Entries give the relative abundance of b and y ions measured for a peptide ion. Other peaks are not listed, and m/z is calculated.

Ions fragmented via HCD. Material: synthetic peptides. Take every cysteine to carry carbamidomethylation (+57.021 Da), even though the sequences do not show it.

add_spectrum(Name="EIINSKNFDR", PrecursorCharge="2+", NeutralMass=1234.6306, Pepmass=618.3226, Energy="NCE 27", mz_array=np.array([497.2592,880.4272,993.5112,243.1339,766.3842,440.7172,551.2573,175.1190,679.3522,553.8013,1061.5262,356.2180,437.2143,383.6957,557.2930,290.1459,470.2609,340.1797,685.3879,799.4308]), intensity_array=np.array([999,799,549,460,400,300,270,230,210,180,110,80,70,40,40,30,30,10,10,10]), assignment=["y8^2","y7","y8","b2","y6","y7^2","y4","y1","y5","y9^2","b9","b3","y3","y6^2","b5","y2","b4","y5^2","b6","b7"])

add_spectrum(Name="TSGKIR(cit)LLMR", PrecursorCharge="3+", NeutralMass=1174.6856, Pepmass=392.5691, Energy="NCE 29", mz_array=np.array([532.3276,419.2435,306.1594,175.1190,537.8262,689.4127,189.0870,802.4968,487.2875,494.3102,465.7995,374.2034,266.6674]), intensity_array=np.array([999,689,470,240,230,230,200,160,100,90,40,30,20]), assignment=["y4","y3","y2","y1","y9^2","y5","b2","y6","b5","y8^2","y7^2","b4","y4^2"])

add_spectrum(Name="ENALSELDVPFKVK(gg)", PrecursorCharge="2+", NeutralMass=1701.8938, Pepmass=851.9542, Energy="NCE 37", mz_array=np.array([732.4403,315.1299,244.0928,488.3191,360.2242,261.1557,831.5087,635.3875,1275.6943,946.5356,1059.6198,428.2140,1188.6624,515.2460,644.2886]), intensity_array=np.array([999,589,509,490,370,310,170,100,90,80,70,50,30,20,20]), assignment=["y5","b3","b2","y3","y2","y1","y6","y4","y10","y7","y8","b4","y9","b5","b6"])

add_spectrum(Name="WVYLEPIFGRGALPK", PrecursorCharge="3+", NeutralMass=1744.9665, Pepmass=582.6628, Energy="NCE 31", mz_array=np.array([730.9166,528.3217,244.1656,649.3850,592.8430,286.1550,1055.6360,780.4509,845.4992,1184.6786,449.2183,698.4308,147.1128,357.2496,958.5833,423.2532,800.4377]), intensity_array=np.array([999,639,310,270,250,240,240,200,70,50,40,40,20,20,20,10,10]), assignment=["y13^2","y10^2","y2","y12^2","y11^2","b2","y10","y14^2","y8","y11","b3","y7","y1","y3","y9","y8^2","b14^2"])

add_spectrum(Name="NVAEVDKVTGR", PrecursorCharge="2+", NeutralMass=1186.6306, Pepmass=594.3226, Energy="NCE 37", mz_array=np.array([974.5266,560.3515,214.1186,675.3784,774.4468,903.4894,432.2565,487.7669,285.1557,333.1881,175.1190,387.7271,414.1983,452.2484,232.1404,537.3011,956.5048,338.1928,280.6794,1073.5950,478.7560]), intensity_array=np.array([999,629,490,460,410,400,210,190,180,160,80,70,70,60,50,50,40,30,20,20,10]), assignment=["y9","y5","b2","y6","y7","y8","y4","y9^2","b3","y3","y1","y7^2","b4","y8^2","y2","y10^2","b9","y6^2","y5^2","y10","b9^2"])

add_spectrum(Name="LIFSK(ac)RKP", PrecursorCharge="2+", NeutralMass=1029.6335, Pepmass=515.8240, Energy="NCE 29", mz_array=np.array([804.4727,402.7400,227.1754,657.4042,459.2820,915.5775,116.0706,570.3722,458.2924,329.2057,917.5567,400.2667]), intensity_array=np.array([999,779,380,290,230,120,90,70,50,30,30,20]), assignment=["y6","y6^2","b2","y5","y7^2","b7","y1","y4","b7^2","y5^2","y7","y3"])

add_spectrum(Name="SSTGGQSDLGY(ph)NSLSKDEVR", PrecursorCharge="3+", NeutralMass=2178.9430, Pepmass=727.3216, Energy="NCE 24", mz_array=np.array([952.9229,831.8722,924.4122,1003.4468,674.3007,788.3561,730.8427,895.9015,175.0713,518.2205,274.1874,645.7899,333.1405,367.1956,605.2526,733.3839,953.8887,175.1190]), intensity_array=np.array([999,903,520,452,328,301,287,96,82,68,41,41,27,27,27,27,27,14]), assignment=["y17^2","y14^2","y16^2","y18^2","y11^2","y13^2","y12^2","y15^2","b2","b6","y2","y10^2","b4","y6^2","b7","y6","b18^2","y1"])

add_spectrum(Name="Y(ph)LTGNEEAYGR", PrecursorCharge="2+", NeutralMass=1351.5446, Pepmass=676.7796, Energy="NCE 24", mz_array=np.array([996.4381,895.3904,498.7227,458.1687,232.1404,357.1210,395.2037,466.2408,595.2834,724.3260,838.3690,555.2647,758.2756,629.2331,958.3553,1121.4187,887.3182,175.1190,515.1901,419.6881]), intensity_array=np.array([999,839,480,370,330,310,270,270,270,220,190,110,70,60,60,60,50,40,30,20]), assignment=["y9","y8","y9^2","b3","y2","b2","y3","y4","y5","y6","y7","y10^2","b6","b5","b8","b9","b7","y1","b4","y7^2"])

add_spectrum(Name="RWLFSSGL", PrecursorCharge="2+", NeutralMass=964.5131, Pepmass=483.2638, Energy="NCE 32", mz_array=np.array([834.4257,132.1019,189.1234,456.2718,603.3401,777.4042,690.3722,276.1554,343.1877,363.1874,302.1737,345.6897]), intensity_array=np.array([999,979,959,789,679,579,470,180,110,60,30,20]), assignment=["b7","y1","y2","b3","b4","b6","b5","y3","b2","y4","b4^2","b5^2"])

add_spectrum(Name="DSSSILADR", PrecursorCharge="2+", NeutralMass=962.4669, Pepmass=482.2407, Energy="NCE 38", mz_array=np.array([474.2671,175.1190,674.3832,761.4152,361.1830,587.3511,203.0663,290.1459,290.0983,377.1303,848.4472]), intensity_array=np.array([999,559,470,400,390,380,260,80,20,20,10]), assignment=["y4","y1","y6","y7","y3","y5","b2","y2","b3","b4","y8"])